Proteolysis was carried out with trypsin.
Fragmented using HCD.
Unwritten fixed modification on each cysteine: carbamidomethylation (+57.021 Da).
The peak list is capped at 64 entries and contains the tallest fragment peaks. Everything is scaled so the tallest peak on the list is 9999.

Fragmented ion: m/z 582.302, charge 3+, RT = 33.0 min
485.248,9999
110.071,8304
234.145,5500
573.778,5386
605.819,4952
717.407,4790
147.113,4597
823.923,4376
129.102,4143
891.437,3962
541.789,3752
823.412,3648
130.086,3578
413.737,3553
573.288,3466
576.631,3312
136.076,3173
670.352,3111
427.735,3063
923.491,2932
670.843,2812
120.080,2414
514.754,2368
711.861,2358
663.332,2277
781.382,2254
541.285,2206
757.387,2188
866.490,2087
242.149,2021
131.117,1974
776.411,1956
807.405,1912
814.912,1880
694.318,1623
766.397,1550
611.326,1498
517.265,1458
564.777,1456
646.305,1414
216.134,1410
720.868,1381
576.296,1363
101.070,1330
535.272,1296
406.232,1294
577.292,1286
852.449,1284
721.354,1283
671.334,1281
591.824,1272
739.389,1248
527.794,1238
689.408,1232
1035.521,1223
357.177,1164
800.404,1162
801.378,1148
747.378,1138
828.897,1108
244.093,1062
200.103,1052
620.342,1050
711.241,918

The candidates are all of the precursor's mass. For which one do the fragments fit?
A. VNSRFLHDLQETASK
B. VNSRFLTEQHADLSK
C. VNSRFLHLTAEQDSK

A, VNSRFLHDLQETASK.

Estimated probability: 0.99
Marked peaks: imm. Q 101.07; imm. H 110.07; imm. F 120.08; y1-18 129.10; y1-17 130.09; y1 147.11; y2-18 216.13; y2 234.15; internal LQ 242.15; internal DLQ 357.18; y4 406.23; b7^2 427.74; b8^2 485.25; y9^2 514.75; y5-18 517.27; y5 535.27; b9^2 541.79; parent-18^3 576.30; parent-17^3 576.63; b10^2 605.82; y6-17 646.31; y6 663.33; a6 689.41; b12-18^2 711.86; b6 717.41; b12^2 720.87; b13-18^2 747.38; y13-18^2 757.39; y13^2 766.40; y7 776.41; y14-17^2 814.91; y14^2 823.41; y8 891.44